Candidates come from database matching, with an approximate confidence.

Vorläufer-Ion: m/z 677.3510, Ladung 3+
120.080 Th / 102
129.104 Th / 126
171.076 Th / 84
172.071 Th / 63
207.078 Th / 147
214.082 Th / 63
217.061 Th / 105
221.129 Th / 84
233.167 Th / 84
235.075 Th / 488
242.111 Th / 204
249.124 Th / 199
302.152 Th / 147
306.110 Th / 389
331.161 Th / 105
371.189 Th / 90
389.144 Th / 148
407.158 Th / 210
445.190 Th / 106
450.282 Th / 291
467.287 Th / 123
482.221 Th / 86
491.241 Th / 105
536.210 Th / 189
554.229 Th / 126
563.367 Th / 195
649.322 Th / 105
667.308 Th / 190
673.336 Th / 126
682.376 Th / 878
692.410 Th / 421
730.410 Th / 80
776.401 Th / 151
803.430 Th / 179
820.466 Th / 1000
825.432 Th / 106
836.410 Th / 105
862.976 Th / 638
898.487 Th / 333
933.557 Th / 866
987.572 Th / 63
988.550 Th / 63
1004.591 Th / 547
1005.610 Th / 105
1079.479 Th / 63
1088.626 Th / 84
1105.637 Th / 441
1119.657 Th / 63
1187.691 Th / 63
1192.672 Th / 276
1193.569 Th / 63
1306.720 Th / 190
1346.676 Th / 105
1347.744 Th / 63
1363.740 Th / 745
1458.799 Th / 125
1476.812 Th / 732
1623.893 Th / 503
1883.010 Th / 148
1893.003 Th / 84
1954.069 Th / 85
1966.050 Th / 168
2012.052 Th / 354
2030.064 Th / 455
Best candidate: M[Oxidation]SATFIGNSTAIQELFKR
ID confidence: 99%
PTMs: oxidation on M1
Elemental formula: C89H144N24O28S
Monoisotopic mass: 2029.0303 Da
Intensity explained: 78%
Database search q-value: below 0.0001
Precursor neutral mass: 2029.031 Da
Order not shown by the fragments: F16-R18
Ions assigned:
Imm-F: 120.080
b2-CH4SO: 171.076
internal GN: 172.071
a2: 207.078
b2-H2O: 217.061
internal TF-CO: 221.129
b2: 235.075
internal TF: 249.124
b3: 306.110
b4-H2O: 389.144
b4: 407.158
y3: 450.282
y7^2+: 467.287
b5-H2O: 536.210
b5: 554.229
y4: 563.367
b6: 667.308
y12^2+: 682.376
y5: 692.410
y13-NH3^2+: 730.410
y6-NH3: 803.430
y6: 820.466
y15^2+: 862.976
y16^2+: 898.487
y7: 933.557
y8-NH3: 987.572
y8: 1004.591
b11-H2O: 1079.479
y9-NH3: 1088.626
y9: 1105.637
y10: 1192.672
b12-NH3: 1193.569
y11: 1306.720
y12: 1363.740
y13-H2O: 1458.799
y13: 1476.812
y14: 1623.893
y17: 1883.010

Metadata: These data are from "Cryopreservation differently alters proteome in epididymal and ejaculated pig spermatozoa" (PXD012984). Organism(s): Sus scrofa domesticus. The study compares the proteome of fresh and frozen-thawed boar spermatozoa taken from the cauda epididymis and from the ejaculate of the same boars, which differ in how well they survive freezing. Four sperm sources (fresh and frozen-thawed, epididymal and ejaculated) were quantified by SWATH with three technical replicates each. Recorded for this sample: material: spermatozoa. Enzyme: trypsin. MS instrument: TripleTOF 5600.